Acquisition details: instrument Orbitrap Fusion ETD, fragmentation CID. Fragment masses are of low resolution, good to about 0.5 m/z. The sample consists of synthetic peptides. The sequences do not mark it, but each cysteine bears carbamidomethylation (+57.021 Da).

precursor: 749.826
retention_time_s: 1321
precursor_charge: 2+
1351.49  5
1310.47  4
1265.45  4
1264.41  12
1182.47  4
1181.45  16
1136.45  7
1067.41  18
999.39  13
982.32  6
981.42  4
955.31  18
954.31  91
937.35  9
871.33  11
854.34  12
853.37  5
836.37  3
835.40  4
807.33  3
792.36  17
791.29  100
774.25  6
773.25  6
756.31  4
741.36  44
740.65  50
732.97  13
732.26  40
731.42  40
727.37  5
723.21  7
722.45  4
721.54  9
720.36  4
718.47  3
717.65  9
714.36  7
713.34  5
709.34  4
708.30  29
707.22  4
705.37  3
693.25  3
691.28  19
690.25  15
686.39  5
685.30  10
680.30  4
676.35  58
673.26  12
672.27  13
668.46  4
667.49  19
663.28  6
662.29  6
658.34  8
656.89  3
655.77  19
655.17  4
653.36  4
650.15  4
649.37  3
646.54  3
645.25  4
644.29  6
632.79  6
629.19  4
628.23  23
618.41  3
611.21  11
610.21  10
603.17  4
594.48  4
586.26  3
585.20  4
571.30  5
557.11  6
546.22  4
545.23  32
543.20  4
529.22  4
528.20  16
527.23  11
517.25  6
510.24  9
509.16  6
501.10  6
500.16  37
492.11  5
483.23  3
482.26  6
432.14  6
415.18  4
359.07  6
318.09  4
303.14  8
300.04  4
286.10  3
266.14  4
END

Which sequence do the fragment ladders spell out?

Converting the precursor at m/z 749.826 (2+) to neutral mass gives 1497.637 Da.

Here is the y series, read from the C-terminus and starting from water plus a proton (19.018):
y? 500.16: +481.14 = residues left unassigned
y? 628.23: +128.07 = K/Q
y? 791.29: +163.06 = Y
y? 954.31: +163.02 = Y
y? 1067.41: +113.10 = L/I
y? 1181.45: +114.04 = N
y? 1310.47: +129.02 = E
MH+ exceeds the last y ion by 188.17, corresponding to perhaps G + M, or S + T (order unknown)

b ladder, starting at 1.007 for a proton, read from the N-terminus:
b? 318.09: +317.08 = perhaps M + W (order unknown)
b? 432.14: +114.05 = N
b? 545.23: +113.09 = L/I
b? 708.30: +163.07 = Y
b? 871.33: +163.03 = Y
b? 999.39: +128.06 = K/Q
b? 1136.45: +137.06 = H
b? 1264.41: +127.96 = K/Q
b? 1351.49: +87.08 = S
From the last b ion to the whole peptide (MH+ - H2O): 129.14 = E

The steps fix [gap 188.17]ENLYY(K/Q)H(K/Q)SE, where a mass stands for residues that they leave open. L stands for leucine or isoleucine, which have the same mass.

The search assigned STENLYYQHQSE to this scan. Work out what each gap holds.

188.17: ST, 188.080 by calculation
Calculated mass 1497.637 Da; observed 1497.637 Da.

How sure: high, 99%
Peak identities: 500.16 is y4; 628.23 is y5; 791.29 is y6; 954.31 is y7; 1067.41 is y8; 1181.45 is y9; 1310.47 is y10; 655.77 is y10²⁺; 318.09 is b3; 432.14 is b4; 545.23 is b5; 708.30 is b6; 871.33 is b7; 999.39 is b8; 1136.45 is b9; 1264.41 is b10; 1351.49 is b11; 676.35 is b11²⁺; 482.26 is y4-H2O; 610.21 is y5-H2O; 611.21 is y5-NH3; 773.25 is y6-H2O; 774.25 is y6-NH3; 937.35 is y7-NH3; 300.04 is b3-H2O; 415.18 is b4-NH3; 527.23 is b5-H2O; 528.20 is b5-NH3; 690.25 is b6-H2O; 691.28 is b6-NH3; 853.37 is b7-H2O; 854.34 is b7-NH3; 981.42 is b8-H2O; 982.32 is b8-NH3; 517.25 is a5; 680.30 is a6; 740.65 is prec-H2O²⁺; 501.10 is y4+i; 529.22 is b5-NH3+i; 546.22 is b5+i; 629.19 is y5+i; 709.34 is b6+i; 792.36 is y6+i; 955.31 is y7+i; 1182.47 is y9+i; 1265.45 is b10+i